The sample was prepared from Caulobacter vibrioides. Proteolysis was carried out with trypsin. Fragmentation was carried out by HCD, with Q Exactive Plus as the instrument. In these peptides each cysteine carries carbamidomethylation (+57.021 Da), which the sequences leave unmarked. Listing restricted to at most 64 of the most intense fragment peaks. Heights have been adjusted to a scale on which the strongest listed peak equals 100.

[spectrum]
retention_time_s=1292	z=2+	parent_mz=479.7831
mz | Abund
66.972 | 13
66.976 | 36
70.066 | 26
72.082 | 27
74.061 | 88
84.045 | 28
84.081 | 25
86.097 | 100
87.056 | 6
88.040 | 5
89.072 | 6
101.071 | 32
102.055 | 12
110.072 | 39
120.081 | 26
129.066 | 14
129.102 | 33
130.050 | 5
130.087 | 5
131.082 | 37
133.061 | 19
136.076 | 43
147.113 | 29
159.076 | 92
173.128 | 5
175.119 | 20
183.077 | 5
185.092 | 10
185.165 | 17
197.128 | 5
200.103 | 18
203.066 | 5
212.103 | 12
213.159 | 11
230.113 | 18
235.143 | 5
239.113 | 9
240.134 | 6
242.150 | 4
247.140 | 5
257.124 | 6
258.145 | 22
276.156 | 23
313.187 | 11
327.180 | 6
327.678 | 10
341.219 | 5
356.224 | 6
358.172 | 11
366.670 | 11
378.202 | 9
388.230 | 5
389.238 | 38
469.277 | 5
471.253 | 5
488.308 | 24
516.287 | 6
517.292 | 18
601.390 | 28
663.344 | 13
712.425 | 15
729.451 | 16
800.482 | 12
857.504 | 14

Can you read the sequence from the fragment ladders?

The precursor sits at m/z 479.7831 with charge 2+, so the neutral mass is 957.552 Da.

y ions read from the C-terminal end; the starting point is water plus a proton (19.018):
y1 147.113: +128.095 = K
y2 276.156: +129.043 = E
y3 389.238: +113.082 = L/I
y4 488.308: +99.070 = V
y5 601.390: +113.082 = L/I
y6 729.451: +128.061 = Q
y7 800.482: +71.031 = A
y8 857.504: +57.022 = G
From the last y ion up to MH+: 101.05 = T

The b ions, taken from the N-terminus, build up from a proton (1.007):
b2 159.076: +158.069 = a mass that would fit A + S, or G + T
b3 230.113: +71.037 = A
b4 358.172: +128.059 = Q
b5 471.253: +113.081 = L/I

The match is TGAQIVIEK (calculated mass 957.549 Da). Note that the steps do not separate L from I.

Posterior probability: 99%
Labelled peaks: 72.082 V immonium; 74.061 a1; 84.045 E-H2O immonium; 84.081 K-NH3 immonium; 86.097 L/I immonium; 101.071 Q immonium; 102.055 E immonium; 129.066 int GA; 129.102 y1-H2O; 130.087 y1-NH3; 131.082 a2; 147.113 y1; 159.076 b2; 185.165 int IV-CO; 200.103 int AQ; 212.103 b3-H2O; 213.159 int IV; 230.113 b3; 242.150 int QI; 257.124 int GAQ; 258.145 y2-H2O; 276.156 y2; 313.187 int AQI; 341.219 int QIV; 356.224 y6-H2O++; 358.172 b4; 389.238 y3; 471.253 b5; 488.308 y4; 601.390 y5; 712.425 y6-NH3; 729.451 y6; 800.482 y7; 857.504 y8